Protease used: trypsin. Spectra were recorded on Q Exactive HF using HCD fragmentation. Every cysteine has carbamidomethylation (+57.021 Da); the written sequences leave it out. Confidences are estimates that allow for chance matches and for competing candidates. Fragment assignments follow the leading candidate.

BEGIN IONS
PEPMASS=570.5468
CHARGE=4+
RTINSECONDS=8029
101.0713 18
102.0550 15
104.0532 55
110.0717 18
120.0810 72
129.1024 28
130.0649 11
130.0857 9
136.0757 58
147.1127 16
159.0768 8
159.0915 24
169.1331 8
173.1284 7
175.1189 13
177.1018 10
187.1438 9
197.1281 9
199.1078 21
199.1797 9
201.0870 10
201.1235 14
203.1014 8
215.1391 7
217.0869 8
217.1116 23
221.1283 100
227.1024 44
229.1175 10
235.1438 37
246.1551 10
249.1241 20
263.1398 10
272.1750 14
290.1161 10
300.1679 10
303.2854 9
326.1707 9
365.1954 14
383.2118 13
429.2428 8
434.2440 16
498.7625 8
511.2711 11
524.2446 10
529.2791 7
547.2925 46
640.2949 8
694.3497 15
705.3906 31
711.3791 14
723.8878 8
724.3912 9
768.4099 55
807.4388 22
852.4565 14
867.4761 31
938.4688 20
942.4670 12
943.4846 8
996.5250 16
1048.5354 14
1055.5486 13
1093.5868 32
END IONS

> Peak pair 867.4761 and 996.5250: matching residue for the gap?
Subtraction gives 129.0489, which matches the residue mass of glutamate (E) (129.0426).

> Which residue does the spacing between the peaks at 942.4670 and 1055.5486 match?
With a residue mass of 113.0841, leucine or isoleucine (L/I) matches the gap of 113.0816.

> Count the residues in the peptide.
The peptide is 21 residues long.

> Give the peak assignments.
- immonium Q, 101.0713
- immonium E, 102.0550
- immonium M, 104.0532
- immonium H, 110.0717
- immonium F, 120.0810
- internal TG, 159.0768
- internal SL-CO, 173.1284
- y1, 175.1189
- internal PE-CO, 199.1078
- internal SL, 201.1235
- a2, 221.1283
- internal PE, 227.1024
- internal EV, 229.1175
- y2, 246.1551
- b2, 249.1241
- internal PEV, 326.1707
- y10+++, 365.1954
- y3, 383.2118
- y8++, 434.2440
- y9++, 498.7625
- y4, 511.2711
- y10++, 547.2925
- y6, 711.3791
- y7, 768.4099
- y8, 867.4761
- b9, 942.4670
- y9, 996.5250
- b10, 1055.5486
- y10, 1093.5868

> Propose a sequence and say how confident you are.
TFTGEHVVALMPEVGSLQHAR (99%)

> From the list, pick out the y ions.
y1, y2, y3, y4, y6, y7, y8, y9 and y10.

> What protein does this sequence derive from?
Ganglioside-induced differentiation-associated protein 1-like 1 (GDAP1L1, Q96MZ0), residues 121 to 141.

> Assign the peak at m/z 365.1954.
You are looking at y10+++ at m/z 365.1954, which corresponds to the last 10 residues (PEVGSLQHAR), charge 3+.